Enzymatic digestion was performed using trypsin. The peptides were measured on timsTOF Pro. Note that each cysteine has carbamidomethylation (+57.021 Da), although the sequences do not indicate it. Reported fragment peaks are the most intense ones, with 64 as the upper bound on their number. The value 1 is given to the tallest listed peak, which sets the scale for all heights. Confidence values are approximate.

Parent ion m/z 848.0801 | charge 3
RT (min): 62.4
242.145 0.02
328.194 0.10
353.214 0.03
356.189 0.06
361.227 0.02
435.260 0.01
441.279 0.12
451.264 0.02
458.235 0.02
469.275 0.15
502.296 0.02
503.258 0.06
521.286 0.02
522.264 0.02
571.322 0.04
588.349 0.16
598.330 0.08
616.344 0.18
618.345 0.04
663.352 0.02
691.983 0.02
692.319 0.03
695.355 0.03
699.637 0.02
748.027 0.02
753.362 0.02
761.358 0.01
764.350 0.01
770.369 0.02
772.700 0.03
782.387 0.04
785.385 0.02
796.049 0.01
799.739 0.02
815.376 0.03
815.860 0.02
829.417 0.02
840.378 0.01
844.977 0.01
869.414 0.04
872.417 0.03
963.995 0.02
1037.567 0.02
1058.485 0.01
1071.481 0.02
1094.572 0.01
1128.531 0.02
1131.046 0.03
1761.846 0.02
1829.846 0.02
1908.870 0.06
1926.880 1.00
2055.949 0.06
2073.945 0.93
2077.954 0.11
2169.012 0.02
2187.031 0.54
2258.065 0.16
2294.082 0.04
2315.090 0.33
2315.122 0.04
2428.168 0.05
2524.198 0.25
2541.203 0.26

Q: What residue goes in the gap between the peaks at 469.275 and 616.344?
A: Difference 147.069, in line with phenylalanine (F) (residue mass 147.068).

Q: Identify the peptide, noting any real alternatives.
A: GGLGALFPSLSHTSSSSSSSSSSSVTK
P(correct): 0.99

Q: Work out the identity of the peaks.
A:
521.29,y5
695.36,y7 +SS
782.39,y8 +S
869.41,y9 +S
1829.85,y19
1926.88,y20 +P
2073.95,y21 +F
2187.03,y22 +L
2258.07,y23 +A
2315.09,y24 +G
2428.17,y25 +L
356.19,b5
469.28,b6 +L
616.34,b7 +F
1908.87,y20-18
2055.95,y21-18
2169.01,y22-18
451.26,b6-18
598.33,b7-18
328.19,a5
441.28,a6
588.35,a7
522.26,internal PSLSH

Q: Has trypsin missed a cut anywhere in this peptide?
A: Zero missed sites.

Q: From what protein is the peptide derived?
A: Fibrinogen alpha chain (fga, A0A8C9XMM1, Sander lucioperca), residues 399 to 425.

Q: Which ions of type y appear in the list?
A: y5, y7, y8, y9, y19, y20, y21, y22, y23, y24 and y25.